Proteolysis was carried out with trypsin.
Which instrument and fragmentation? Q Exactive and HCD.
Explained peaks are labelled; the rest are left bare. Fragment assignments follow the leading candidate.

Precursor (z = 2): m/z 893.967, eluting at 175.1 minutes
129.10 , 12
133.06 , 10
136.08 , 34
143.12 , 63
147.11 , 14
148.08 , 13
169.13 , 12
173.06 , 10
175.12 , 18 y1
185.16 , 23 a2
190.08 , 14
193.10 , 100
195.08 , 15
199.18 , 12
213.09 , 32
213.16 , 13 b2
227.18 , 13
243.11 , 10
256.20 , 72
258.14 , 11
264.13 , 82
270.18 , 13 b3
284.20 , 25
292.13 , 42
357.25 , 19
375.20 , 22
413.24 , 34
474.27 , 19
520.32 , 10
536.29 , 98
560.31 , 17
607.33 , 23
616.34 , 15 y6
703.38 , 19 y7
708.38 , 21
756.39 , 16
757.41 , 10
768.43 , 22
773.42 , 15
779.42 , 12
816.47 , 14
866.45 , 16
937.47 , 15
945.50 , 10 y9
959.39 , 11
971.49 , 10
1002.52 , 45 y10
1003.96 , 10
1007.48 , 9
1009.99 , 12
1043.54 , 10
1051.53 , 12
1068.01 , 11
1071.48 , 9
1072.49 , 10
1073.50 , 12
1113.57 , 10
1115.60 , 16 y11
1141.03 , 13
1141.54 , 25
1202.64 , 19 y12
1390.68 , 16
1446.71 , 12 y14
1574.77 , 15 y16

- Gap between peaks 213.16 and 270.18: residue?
  The step is 57.02; glycine (G) has residue mass 57.02 and matches it.

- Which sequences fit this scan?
  VIGADESLGELSGLAAER [0.99]

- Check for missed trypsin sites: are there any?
  No missed cleavages.

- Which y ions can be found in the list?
  y1, y6, y7, y9, y10, y11, y12, y14 and y16.

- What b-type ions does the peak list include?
  b2 and b3.

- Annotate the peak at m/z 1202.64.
  The ion y12 gives the peak at m/z 1202.64; it corresponds to the last 12 residues (SLGELSGLAAER), charge 1+.